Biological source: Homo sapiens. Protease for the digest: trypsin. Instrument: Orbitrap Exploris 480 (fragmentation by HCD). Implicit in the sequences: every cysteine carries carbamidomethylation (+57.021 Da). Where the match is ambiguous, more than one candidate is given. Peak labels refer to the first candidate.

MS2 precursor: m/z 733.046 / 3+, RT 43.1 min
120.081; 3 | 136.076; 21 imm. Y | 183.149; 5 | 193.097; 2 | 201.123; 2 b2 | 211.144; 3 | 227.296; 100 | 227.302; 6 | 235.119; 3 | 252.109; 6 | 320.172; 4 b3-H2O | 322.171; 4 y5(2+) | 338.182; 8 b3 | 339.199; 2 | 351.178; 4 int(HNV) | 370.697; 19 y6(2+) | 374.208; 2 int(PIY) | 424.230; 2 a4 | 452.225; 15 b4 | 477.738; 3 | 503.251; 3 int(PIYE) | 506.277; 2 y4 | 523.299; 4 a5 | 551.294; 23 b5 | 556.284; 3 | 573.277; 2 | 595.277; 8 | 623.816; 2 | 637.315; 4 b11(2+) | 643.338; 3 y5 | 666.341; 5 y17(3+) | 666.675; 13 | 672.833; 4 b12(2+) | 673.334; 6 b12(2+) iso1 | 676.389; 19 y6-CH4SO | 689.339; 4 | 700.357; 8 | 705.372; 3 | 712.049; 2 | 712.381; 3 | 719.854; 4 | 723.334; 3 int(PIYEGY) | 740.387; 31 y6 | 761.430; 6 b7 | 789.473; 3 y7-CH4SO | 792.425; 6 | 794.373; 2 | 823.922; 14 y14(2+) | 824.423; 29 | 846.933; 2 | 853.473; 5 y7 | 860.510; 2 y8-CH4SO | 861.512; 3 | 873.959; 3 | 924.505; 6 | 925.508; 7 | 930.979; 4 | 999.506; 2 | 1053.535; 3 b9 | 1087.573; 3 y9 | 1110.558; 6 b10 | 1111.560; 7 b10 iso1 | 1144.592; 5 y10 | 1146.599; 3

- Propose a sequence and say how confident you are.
  1) VTHNVPIYEGYALPHAIM[Oxidation]R (confidence 0.99)